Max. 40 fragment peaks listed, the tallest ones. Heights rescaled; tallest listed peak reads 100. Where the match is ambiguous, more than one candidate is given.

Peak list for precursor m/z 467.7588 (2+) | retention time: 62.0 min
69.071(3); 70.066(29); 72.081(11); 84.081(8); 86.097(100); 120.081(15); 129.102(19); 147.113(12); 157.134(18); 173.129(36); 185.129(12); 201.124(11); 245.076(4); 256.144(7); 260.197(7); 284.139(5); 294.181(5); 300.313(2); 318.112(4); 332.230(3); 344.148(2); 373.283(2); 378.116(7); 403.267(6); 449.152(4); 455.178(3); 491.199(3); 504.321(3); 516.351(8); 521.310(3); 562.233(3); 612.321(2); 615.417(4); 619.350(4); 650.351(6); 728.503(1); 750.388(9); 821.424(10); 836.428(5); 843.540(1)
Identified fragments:
y1	147.11
y2	260.20
y3	373.28
y4	504.32
y5	619.35
y6	750.39
y7	821.42
b2	185.13
b5	562.23
y1-H2O	129.10
a2	157.13
int(AMD)	318.11
int(MDM)	378.12
int(AMDM)	449.15
int(MDMI)	491.20
imm(K-NH3)	84.08
imm(L/I)	86.10
Sequence: IAMDMILK
Conf.: 0.99
Formula: C41H75N9O11S2; Calculated mass: 933.5027 Da; Mass error: +0.3 ppm; Matched intensity: 56%; Bond coverage: 7 of 7; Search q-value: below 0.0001; Protein: Structural maintenance of chromosomes protein 6 (Smc6, Q924W5); Protein positions: 1034-1041; Organism: Mus musculus; Precursor neutral mass: 933.503 Da; Residues whose order the peaks leave open: none

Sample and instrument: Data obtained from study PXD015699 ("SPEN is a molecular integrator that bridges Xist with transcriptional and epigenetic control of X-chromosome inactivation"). Organism(s): Mus musculus. Sample details: material: nuclear extract; extract: GFP-trap immunoprecipitate. The proteins underwent trypsin digestion. Instrument and fragmentation method: Q Exactive HF-X, HCD.